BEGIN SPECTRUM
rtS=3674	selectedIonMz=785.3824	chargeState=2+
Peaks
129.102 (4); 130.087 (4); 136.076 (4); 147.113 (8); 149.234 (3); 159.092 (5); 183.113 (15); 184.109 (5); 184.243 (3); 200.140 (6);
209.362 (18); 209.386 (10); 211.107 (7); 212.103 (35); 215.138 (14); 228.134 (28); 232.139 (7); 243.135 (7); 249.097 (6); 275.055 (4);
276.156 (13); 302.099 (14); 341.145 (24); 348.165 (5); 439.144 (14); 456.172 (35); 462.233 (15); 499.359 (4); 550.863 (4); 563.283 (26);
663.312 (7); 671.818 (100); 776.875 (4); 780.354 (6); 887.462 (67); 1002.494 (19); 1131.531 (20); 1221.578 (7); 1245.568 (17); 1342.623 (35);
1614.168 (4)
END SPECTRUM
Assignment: LNPNEDPNITWEK
Match confidence: confident
Other contenders: none
Mods: none | Theoretical neutral mass: 1568.7471 Da | Error: +2.0 ppm | Explained intensity: 79% | Cleavages seen: 10 of 12
Peak annotations:
y(1)-H2O	129.102
y(1)-NH3	130.087
y(1)	147.113
imm(W)	159.092
int. NP-CO	184.109
a(2)	200.140
b(2)-NH3	211.107
int. NP	212.103
int. IT	215.138
b(2)	228.134
y(2)	276.156
int. PNE	341.145
int. PNED	456.172
y(3)	462.233
y(4)	563.283
y(11)(2+)	671.818
precursor-NH3(2+)	776.875
b(7)	780.354
y(7)	887.462
y(8)	1002.494
y(9)	1131.531
y(10)	1245.568
y(11)	1342.623

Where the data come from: Species sampled: Arabidopsis thaliana. The sample: strain: Columbia-0; genotype: wild type. The peptides come from proteins digested with trypsin. The fragmentation method was HCD, and the measurements were made on Q Exactive HF.